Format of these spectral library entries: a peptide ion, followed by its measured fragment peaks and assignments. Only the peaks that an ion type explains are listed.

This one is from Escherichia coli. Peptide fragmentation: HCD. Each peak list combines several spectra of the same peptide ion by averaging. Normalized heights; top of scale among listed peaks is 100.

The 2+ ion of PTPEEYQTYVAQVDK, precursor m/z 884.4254
171.113 <25> = a2,
199.108 <27> = b2,
227.103 <23> = internal PE,
230.114 <35> = internal QT,
244.130 <6> = y2-H2O,
262.140 <15> = y2,
356.145 <27> = internal PEE,
361.209 <12> = y3,
489.269 <9> = y4,
519.207 <12> = internal PEEY,
560.300 <20> = y5,
647.267 <11> = internal PEEYQ,
659.374 <13> = y6,
776.374 <10> = y13-H2O(2+),
776.866 <13> = y13-NH3(2+),
785.375 <100> = y13(2+),
822.438 <14> = y7,
835.904 <17> = y14(2+),
923.483 <24> = y8,
1051.543 <19> = y9,
1214.606 <22> = y10,
1261.584 <13> = b11-H2O,
1262.579 <16> = b11-H2O+i,
1343.653 <21> = y11,
1472.682 <8> = y12,
1569.746 <27> = y13
Chance of being right: 0.99

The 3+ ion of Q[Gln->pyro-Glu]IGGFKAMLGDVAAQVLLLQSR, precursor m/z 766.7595
158.092 <3> = y1-NH3,
175.119 <25> = y1,
197.128 <7> = a2,
199.180 <6> = internal LL-CO,
200.103 <18> = internal AQ,
200.139 <7> = internal KA,
213.159 <4> = internal VL,
227.175 <6> = internal LL,
245.128 <4> = y2-NH3,
262.151 <17> = y2,
271.140 <11> = internal AAQ,
299.172 <5> = internal AQV,
339.166 <4> = b4,
343.159 <5> = internal GDVA,
373.182 <3> = y3-NH3,
390.209 <31> = y3,
458.242 <6> = a5,
486.233 <7> = b5,
503.293 <58> = y4,
616.381 <49> = y5,
636.327 <11> = b13(2+),
685.367 <8> = b7,
729.461 <100> = y6,
816.404 <25> = b8,
828.530 <49> = y7,
929.490 <11> = b9,
956.591 <38> = y8,
1027.625 <26> = y9,
1028.611 <15> = y9+i,
1098.657 <16> = y10,
1101.539 <90> = b11,
1200.604 <13> = b12,
1271.653 <13> = b13,
1342.693 <4> = b14
Chance of being right: 0.99

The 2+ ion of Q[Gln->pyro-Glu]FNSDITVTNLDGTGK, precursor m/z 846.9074
120.081 <42> = immonium F,
129.102 <28> = y1-H2O,
130.086 <16> = y1-NH3,
147.113 <28> = y1,
184.072 <13> = internal NS-H2O,
187.144 <6> = internal IT-CO,
197.128 <14> = internal IT-H2O,
200.140 <14> = internal NL-CO,
202.082 <15> = internal NS,
204.135 <24> = y2,
215.139 <16> = internal IT,
228.135 <10> = internal NL,
231.113 <47> = a2,
259.108 <37> = b2,
299.099 <14> = internal NSD-H2O,
305.182 <16> = y3,
317.110 <16> = internal NSD,
344.193 <13> = y4-H2O,
362.206 <39> = y4,
373.151 <100> = b3,
432.189 <12> = a4,
442.173 <34> = b4-H2O,
459.222 <8> = y5-H2O,
460.184 <18> = b4,
477.230 <36> = y5,
557.203 <24> = b5-H2O,
558.185 <11> = b5-NH3,
575.211 <21> = b5,
590.317 <16> = y6,
704.363 <13> = y7,
805.407 <34> = y8,
904.470 <15> = y9,
1005.520 <27> = y10
Chance of being right: 0.99

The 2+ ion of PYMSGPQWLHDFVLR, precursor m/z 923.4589
136.076 <100> = immonium Y,
159.091 <41> = immonium W,
175.119 <65> = y1,
233.128 <78> = a2,
261.123 <89> = b2,
288.204 <20> = y2,
392.164 <19> = b3,
534.340 <36> = y4,
649.366 <21> = y5,
786.423 <40> = y6,
899.512 <25> = y7,
1310.699 <30> = y10,
1311.699 <37> = y10+i,
1367.719 <25> = y11,
1368.712 <30> = y11+i,
1454.757 <27> = y12,
1455.751 <40> = y12+i
Chance of being right: 0.99